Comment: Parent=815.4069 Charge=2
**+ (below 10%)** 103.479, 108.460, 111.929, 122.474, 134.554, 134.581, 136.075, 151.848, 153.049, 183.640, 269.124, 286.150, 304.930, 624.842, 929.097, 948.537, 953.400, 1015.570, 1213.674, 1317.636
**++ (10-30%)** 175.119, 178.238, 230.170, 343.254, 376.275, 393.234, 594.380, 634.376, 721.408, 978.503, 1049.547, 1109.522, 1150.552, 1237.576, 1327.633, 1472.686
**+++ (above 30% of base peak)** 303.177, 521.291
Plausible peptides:
1) [TMT6plex]-YQISQEAYDQR | 99%
Chemical formula: C68[13C]4H109N18[15N]O24 | Calculated mass: 1628.7997 Da | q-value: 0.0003 | Protein match: Tubulin folding cofactor B (TBCB, A0ABI7ZX21) | Position in protein: 107-117 | Observed mass: 1628.799 Da | Stretches of unproven order: Q5-E6, Y8-D9
Peak annotations: immonium Y (136.075), y1 (175.119), cleaved tag (230.170), y2-NH3 (286.150), y2 (303.177), b1 (393.234), b2 (521.291), b3 (634.376), b4 (721.408), b6 (978.503), b7 (1049.547), y9 (1109.522), y10 (1237.576), b9 (1327.633)

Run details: Taxonomy: Felis catus. Protein digestion was performed with trypsin. The mass spectrometer used for acquisition was Orbitrap Fusion Lumos.